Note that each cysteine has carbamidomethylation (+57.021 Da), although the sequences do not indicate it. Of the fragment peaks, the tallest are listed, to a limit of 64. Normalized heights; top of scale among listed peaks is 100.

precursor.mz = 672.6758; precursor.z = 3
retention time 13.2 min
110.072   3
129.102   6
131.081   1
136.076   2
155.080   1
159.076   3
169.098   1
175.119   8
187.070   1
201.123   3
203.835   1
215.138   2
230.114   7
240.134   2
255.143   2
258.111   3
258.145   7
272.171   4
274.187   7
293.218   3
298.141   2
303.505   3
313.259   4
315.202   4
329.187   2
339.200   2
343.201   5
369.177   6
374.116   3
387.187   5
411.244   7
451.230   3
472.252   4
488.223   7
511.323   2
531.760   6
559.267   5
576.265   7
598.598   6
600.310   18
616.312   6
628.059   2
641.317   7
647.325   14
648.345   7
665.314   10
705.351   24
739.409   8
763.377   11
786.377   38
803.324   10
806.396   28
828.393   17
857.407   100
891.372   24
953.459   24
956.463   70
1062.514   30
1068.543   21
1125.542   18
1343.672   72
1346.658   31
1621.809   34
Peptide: VASHPGVDKTAFTGSTEVGR
Certainty: 0.90
PTMs: none
Chemical formula: C86H138N26O30
Monoisotopic mass: 2015.0072 Da
Protein match: Aldehyde dehydrogenase domain-containing protein (CHLRE_12g500150v5, A0A2K3D399)
Species: Chlamydomonas reinhardtii
Observed mass: 2015.006 Da
Fragment annotation:
- y(1), 175.119
- y(7), 705.351
- y(8), 806.396
- y(9), 953.459
- y(11), 1125.542
- y(16), 1621.809
- b(3), 258.145
- b(7), 648.345
- b(8), 763.377
- b(3)-H2O, 240.134
- b(13)-H2O++, 647.325
- internal PGVD, 369.177
- internal TEVG, 387.187
- imm. H, 110.072

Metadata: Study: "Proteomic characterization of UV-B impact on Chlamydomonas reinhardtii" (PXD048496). Taxon: Chlamydomonas reinhardtii. The study examines how UV-B exposure changes the proteome of the green alga Chlamydomonas reinhardtii, with attention to photoprotection and light-harvesting complex proteins. Cells were exposed to UV-B or kept under a UV-B-blocking filter, both under dim white light, for 16 h, in three biological replicates each. Experimental condition: material: cells, membrane-enriched pellet; treatment: control (UV-B blocked); time: 16 h; medium: High Salt Medium. Enzyme: trypsin. The spectra were recorded on Q Exactive HF.